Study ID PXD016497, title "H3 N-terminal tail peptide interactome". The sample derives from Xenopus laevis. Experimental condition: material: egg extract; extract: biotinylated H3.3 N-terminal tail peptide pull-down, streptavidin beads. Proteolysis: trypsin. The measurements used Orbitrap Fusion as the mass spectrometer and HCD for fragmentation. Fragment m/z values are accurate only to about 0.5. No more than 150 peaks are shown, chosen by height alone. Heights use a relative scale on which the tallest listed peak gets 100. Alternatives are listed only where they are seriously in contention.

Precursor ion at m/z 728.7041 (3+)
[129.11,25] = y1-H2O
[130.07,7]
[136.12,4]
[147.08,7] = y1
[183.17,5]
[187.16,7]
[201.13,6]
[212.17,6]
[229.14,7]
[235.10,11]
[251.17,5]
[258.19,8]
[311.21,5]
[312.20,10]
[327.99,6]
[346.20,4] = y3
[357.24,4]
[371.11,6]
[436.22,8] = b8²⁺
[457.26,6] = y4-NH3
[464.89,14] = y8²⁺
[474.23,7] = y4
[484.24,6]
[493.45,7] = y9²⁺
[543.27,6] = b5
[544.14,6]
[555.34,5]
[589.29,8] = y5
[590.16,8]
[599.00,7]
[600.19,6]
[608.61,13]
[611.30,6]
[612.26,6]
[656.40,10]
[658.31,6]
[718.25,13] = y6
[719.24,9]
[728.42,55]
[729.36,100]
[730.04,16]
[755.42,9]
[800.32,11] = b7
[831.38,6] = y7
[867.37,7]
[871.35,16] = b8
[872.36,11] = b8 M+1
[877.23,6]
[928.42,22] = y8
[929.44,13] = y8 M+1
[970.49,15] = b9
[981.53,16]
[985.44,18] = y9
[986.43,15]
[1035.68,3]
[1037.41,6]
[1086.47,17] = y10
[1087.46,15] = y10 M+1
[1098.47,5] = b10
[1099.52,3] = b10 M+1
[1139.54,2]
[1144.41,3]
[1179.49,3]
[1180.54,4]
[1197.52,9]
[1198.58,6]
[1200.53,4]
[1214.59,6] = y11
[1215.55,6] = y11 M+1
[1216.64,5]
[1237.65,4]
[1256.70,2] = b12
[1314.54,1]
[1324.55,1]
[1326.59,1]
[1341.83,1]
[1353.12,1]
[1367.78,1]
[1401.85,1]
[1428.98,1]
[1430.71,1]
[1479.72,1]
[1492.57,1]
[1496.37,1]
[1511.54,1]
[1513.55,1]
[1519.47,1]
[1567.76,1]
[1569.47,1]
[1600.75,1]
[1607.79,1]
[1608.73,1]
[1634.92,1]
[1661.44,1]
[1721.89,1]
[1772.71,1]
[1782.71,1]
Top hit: KSPMVEQAVQTGPLEN[Deamidated]QAQK
Chance of being right: 95%
Lower-ranked matches: none
Modifications: deamidation on N16
Backbone bonds with an ion: 13 of 19
Precursor neutral mass: 2183.090 Da
Order taken from the database: K1-V5, E6-Q7, A18-Q19